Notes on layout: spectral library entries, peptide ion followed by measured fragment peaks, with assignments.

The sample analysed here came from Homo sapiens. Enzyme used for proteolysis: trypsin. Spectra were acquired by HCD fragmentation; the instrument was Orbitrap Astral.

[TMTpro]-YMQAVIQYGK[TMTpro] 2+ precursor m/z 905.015
727.380/100 = b(3)+
305.212/85 = tag ion
791.463/83
671.414/81 = y(3)+
897.485/74 = b(5)+
661.103/70
763.472/68
468.277/66 = b(1)+
799.457/65 = y(4)+
508.345/54 = y(2)+
440.290/50 = a(1)+
547.358/41
876.554/39
798.409/38 = b(4)+
549.372/35
1010.562/34 = b(6)+
546.358/32
347.217/31
1138.628/31 = b(7)+
882.006/31
594.359/30
923.537/30
357.756/29
136.075/29 = Imm-Y
362.239/28
1358.705/25 = b(9)+
467.275/25
718.457/24
675.416/24
481.280/21
450.316/21
969.533/21
226.081/20
175.121/19
790.462/18
761.467/18
215.102/18
683.379/17
746.442/17
1654.898/17
Confidence: 99%

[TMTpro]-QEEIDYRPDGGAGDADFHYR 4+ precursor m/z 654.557
849.382/100
622.308/95 = y(4)+
475.240/65 = y(3)+
175.119/56 = y(1)+
737.334/56 = y(5)+
691.356/51 = b(3)+
120.081/45 = Imm-F
110.071/43 = Imm-H
238.124/42 = y(3)++
433.272/41 = b(1)+
311.657/41 = y(4)++
338.182/40 = y(2)+
804.398/38
808.375/38 = y(6)+
818.402/34 = b(12)++
404.691/34 = y(6)++
904.428/34 = b(14)++
562.313/32 = b(2)+
889.380/31
919.472/29 = b(5)+
532.250/27 = DYRP internal
646.297/25
906.388/24 = y(16)++
285.135/23 = FH internal
329.145/23
792.366/22
171.076/20
490.714/19 = y(8)++
783.379/19 = b(11)++ iso1
725.861/19 = b(9)++
242.114/19
246.156/18
323.226/18
782.879/18 = b(11)++
774.354/17
848.875/15 = y(15)++
347.156/15
369.170/14 = y(5)++
636.567/14
980.422/14 = y(8)+
Confidence: 99%